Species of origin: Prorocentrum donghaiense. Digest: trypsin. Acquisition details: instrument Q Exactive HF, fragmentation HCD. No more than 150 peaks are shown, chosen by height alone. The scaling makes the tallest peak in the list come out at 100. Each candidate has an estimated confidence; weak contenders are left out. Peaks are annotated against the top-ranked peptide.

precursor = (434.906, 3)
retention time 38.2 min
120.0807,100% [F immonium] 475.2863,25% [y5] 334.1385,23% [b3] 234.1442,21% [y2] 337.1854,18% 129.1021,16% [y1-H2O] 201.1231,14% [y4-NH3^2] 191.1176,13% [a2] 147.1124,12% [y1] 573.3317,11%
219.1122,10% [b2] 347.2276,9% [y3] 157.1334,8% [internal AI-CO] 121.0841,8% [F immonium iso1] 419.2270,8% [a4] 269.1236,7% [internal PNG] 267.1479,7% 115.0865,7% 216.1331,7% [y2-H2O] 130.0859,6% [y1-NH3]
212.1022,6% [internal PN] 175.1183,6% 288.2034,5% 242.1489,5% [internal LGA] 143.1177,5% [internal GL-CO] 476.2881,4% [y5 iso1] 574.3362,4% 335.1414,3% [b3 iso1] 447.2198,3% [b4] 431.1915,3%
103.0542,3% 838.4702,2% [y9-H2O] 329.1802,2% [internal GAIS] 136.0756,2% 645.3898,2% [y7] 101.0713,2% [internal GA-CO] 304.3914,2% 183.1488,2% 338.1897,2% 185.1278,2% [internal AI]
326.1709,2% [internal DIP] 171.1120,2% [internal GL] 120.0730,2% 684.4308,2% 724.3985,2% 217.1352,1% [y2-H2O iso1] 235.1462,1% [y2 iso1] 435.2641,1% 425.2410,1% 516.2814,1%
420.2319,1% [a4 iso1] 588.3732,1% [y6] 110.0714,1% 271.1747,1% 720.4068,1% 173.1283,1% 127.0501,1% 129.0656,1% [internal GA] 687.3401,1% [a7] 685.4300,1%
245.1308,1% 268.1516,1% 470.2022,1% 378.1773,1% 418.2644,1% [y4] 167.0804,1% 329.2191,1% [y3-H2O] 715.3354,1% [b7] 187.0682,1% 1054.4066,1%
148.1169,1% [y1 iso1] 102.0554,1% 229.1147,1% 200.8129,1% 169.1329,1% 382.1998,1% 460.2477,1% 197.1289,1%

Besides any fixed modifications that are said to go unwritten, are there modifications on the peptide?
None.

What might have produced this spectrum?
FADIPNGLGAISK
Confidence: secure

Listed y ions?
y1, y2, y3, y4, y5, y6 and y7.

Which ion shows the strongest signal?
What appears at m/z 120.0807 is F immonium, namely the immonium ion of phenylalanine.

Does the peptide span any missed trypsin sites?
It has none.

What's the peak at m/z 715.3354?
The ion observed at m/z 715.3354 is b7. It represents the first 7 residues (FADIPNG), charge 1+.